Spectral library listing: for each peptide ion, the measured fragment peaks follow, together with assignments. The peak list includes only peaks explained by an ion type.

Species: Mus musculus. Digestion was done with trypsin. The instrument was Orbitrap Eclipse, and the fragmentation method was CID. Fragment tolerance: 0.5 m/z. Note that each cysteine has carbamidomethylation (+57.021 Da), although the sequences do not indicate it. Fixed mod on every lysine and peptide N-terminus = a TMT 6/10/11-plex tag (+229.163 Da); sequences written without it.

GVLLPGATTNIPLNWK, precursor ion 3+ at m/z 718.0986
(634.15 : 999) <b11²⁺>, (886.50 : 423) <y5>, (887.58 : 251) <y5 iso1>, (443.96 : 241) <y5²⁺>,
(1266.89 : 95) <b11>, (612.47 : 92) <b4>, (568.59 : 87) <b10-H2O²⁺>, (577.61 : 60) <b10²⁺>,
(376.26 : 57) <y1>, (1267.78 : 54) <b11 iso1>, (562.24 : 54) <y2>, (676.39 : 44) <y3>,
(613.59 : 40) <b4 iso1>, (511.30 : 29) <b9-H2O²⁺>, (500.51 : 28) <y6²⁺>, (682.35 : 25) <b12²⁺>,
(1153.71 : 21) <b10>, (563.27 : 20) <y2 iso1>, (1154.71 : 16) <b10 iso1>, (677.42 : 15) <y3 iso1>
Confidence: 0.99